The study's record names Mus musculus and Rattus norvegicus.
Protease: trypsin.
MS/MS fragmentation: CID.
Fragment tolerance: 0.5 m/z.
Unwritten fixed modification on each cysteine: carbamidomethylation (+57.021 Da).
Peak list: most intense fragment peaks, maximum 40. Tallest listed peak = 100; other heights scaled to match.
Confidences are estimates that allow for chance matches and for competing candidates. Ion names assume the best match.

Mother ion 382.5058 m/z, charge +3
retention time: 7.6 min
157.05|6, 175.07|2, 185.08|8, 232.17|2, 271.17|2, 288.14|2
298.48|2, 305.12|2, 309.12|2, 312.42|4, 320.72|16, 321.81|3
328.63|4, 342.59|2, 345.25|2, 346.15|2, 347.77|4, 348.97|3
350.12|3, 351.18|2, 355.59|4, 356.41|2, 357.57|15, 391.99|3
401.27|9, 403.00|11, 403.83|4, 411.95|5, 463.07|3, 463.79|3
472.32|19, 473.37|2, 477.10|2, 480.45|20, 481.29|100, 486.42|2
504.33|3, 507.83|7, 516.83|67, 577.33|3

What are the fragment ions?
175.07: y1 +R
232.17: y2 +G
577.33: y5 +SEE
357.57: y6++ +H
401.27: y7++ +S
481.29: y8++ +C
516.83: y9++ +A
185.08: b2 +LA
345.25: b3 +C
328.63: b6++ +SHS
472.32: y8-H2O++ or y4-H2O

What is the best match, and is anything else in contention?
LACSHSEEGR [99%]

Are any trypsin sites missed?
No.